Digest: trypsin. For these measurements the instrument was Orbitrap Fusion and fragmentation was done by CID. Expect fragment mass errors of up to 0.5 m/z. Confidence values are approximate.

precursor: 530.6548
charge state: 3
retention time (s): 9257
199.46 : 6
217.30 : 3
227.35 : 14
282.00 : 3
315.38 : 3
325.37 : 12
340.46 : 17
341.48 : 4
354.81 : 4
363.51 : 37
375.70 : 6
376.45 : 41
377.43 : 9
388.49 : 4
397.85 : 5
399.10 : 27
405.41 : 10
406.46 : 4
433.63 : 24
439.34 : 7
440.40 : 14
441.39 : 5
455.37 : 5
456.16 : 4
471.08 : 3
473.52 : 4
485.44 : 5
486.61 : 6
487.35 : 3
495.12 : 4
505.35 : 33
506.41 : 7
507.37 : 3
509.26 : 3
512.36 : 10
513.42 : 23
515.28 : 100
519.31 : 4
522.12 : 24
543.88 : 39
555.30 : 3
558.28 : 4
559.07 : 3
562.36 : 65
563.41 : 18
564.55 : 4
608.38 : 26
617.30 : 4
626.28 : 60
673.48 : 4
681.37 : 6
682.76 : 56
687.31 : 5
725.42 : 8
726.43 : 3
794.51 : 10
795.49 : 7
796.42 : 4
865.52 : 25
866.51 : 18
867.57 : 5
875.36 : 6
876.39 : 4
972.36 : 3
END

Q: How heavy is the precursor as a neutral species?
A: It is 1588.943 Da, since (m/z − 1.00728) × 3 gives that value.

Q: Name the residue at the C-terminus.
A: K (lysine).

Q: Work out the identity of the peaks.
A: b9++ at 515.28 | y3 at 562.36 | y9++ at 626.28 | y10++ at 682.76 | y1 at 376.45 | y4++ at 363.51 | y2 at 505.35 | b8 at 865.52 | b8++ at 433.63 | y3 isotope at 563.41 | b8 isotope at 866.51 | b7 at 794.51 | y1 isotope at 377.43 | y4 at 725.42 | b6 at 681.37 | b7++ at 397.85 | y6++ at 455.37 | y2-H2O at 487.35 | y4 isotope at 726.43

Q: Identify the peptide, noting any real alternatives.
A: IIIPPFLAYGEK[TMT6plex]
How sure: 0.99
Other possibilities: none

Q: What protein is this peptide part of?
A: Peptidyl-prolyl cis-trans isomerase FKBP10 (Fkbp10, Q61576), residues 228 to 239.